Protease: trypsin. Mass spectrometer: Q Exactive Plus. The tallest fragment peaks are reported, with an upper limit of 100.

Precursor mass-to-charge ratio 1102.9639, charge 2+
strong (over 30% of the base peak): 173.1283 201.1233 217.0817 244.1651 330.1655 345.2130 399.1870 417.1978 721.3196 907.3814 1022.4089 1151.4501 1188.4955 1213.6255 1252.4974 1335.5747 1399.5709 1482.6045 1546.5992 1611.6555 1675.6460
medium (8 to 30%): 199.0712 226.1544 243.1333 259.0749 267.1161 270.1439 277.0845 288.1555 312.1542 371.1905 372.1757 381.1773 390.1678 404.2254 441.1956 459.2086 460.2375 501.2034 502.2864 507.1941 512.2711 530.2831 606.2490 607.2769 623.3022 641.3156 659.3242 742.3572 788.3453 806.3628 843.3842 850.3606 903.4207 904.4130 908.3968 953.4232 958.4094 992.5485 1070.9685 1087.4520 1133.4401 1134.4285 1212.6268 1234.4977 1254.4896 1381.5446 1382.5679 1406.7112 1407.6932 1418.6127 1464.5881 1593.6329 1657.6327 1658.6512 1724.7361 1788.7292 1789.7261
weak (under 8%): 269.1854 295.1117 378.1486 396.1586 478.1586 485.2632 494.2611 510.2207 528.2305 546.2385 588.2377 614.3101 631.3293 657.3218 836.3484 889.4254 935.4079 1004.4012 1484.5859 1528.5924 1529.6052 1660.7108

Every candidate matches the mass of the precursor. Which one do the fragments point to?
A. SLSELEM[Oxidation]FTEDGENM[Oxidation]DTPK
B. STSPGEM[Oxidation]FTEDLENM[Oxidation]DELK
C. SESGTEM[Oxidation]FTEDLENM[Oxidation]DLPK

A fits best. Series b and y, matched ions: 21 for A, 0 for B and 2 for C.

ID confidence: very strong
Peak identities:
- y2, 244.17
- y3, 345.21
- y4, 460.24
- y5, 607.28
- y6, 721.32
- y7, 850.36
- y8, 907.38
- y9, 1022.41
- y10, 1151.45
- y11, 1252.50
- y12, 1399.57
- y13, 1546.60
- y14, 1675.65
- y15, 1788.73
- b2, 201.12
- b3, 288.16
- b4, 417.20
- b5, 530.28
- b6, 659.32
- b7, 806.36
- b8, 953.42
- y2-H2O, 226.15
- y6-CH4SO, 657.32
- y8-CH4SO, 843.38
- y9-CH4SO, 958.41
- y9-H2O, 1004.40
- y10-CH4SO, 1087.45
- y10-H2O, 1133.44
- y10-NH3, 1134.43
- y11-CH4SO, 1188.50
- y11-H2O, 1234.50
- y12-CH4SO, 1335.57
- y12-H2O, 1381.54
- y13-CH4SO, 1482.60
- y13-H2O, 1528.59
- y14-CH4SO, 1611.66
- y14-H2O, 1657.63
- y15-CH4SO, 1724.74
- b3-H2O, 270.14
- b4-H2O, 399.19
- b5-H2O, 512.27
- b6-H2O, 641.32
- b7-CH4SO, 742.36
- b7-H2O, 788.35
- b8-CH4SO, 889.43
- a2, 173.13
- a5, 502.29
- a6, 631.33
- parent-CH4SO²⁺, 1070.97
- int SE-H2O, 199.07
- int SE, 217.08
- int EL, 243.13
- int EM[Oxidation]-H2O, 259.07
- int M[Oxidation]F-CO, 267.12
- int EM[Oxidation], 277.08
- int M[Oxidation]F, 295.11
- int LSE-H2O, 312.15
- int LSE, 330.17
- int ELE, 372.18
- int M[Oxidation]FT-H2O, 378.15
- int LEM[Oxidation], 390.17
- int M[Oxidation]FT, 396.16
- int SELE, 459.21
- int NM[Oxidation]DT, 478.16
- y13-H2O 13C, 1529.61
- y15 13C, 1789.73